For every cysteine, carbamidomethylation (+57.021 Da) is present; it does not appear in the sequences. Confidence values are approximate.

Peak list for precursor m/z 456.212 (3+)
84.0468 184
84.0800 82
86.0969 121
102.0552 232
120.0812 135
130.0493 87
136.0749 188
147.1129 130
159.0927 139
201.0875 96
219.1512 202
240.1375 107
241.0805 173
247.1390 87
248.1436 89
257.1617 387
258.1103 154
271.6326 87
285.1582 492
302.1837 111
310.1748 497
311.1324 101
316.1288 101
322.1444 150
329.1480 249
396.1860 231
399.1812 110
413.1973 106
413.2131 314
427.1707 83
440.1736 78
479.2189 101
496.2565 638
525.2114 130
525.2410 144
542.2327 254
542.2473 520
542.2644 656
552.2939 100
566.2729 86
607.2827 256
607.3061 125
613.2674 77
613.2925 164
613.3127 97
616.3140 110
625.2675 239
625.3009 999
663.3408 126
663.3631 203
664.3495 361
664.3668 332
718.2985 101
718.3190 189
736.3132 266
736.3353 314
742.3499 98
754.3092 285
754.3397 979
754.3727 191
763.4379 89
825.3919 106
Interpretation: M(+15.99)TTFKEAM(+15.99)TFK 0.55
Observed mass: 1365.614 Da
Peak labels: immonium K-17 = 84.0800 | immonium E = 102.0552 | immonium F = 120.0812 | y1 = 147.1129 | y4^2 = 271.6326 | a3 = 322.1444 | b7^2 = 413.1973 | y4-17 = 525.2410 | y4 = 542.2644 | b5-18 = 607.2827 | y5 = 613.2925 | b5 = 625.3009 | b6-18 = 736.3353 | y6 = 742.3499 | b6 = 754.3397 | b7 = 825.3919

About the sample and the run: The sample under study is from Homo sapiens. Enzyme: trypsin. Source instrument: TripleTOF 5600.